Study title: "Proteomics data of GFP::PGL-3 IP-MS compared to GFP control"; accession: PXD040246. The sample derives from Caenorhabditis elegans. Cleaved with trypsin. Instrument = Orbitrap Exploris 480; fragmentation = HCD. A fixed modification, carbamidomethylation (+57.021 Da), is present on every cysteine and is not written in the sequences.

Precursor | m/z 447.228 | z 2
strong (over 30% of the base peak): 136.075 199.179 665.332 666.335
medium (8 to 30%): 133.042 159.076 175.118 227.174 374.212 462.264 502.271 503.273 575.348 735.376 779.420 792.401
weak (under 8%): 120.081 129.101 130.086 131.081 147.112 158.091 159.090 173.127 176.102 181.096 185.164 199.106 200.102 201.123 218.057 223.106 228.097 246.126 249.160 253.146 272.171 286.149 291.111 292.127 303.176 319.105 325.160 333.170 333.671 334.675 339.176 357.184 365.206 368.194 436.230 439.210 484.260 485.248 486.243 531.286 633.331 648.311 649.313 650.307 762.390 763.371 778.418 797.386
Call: TGCLSSLR (almost certain, 98%)
PTMs: only the fixed ones
Elemental formula: C35H64N12O13S
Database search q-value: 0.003
Protein match: CRAL-TRIO domain-containing protein (C11H1.9, Q5WRP2)
Measured neutral mass: 892.441 Da
Identified fragments: [(131.081, "a2"), (133.042, "imm(C(cam))"), (158.091, "y1-17"), (159.076, "b2"), (175.118, "y1"), (291.111, "a3"), (319.105, "b3"), (368.194, "y6^2+"), (462.264, "y4"), (575.348, "y5"), (735.376, "y6"), (792.401, "y7")]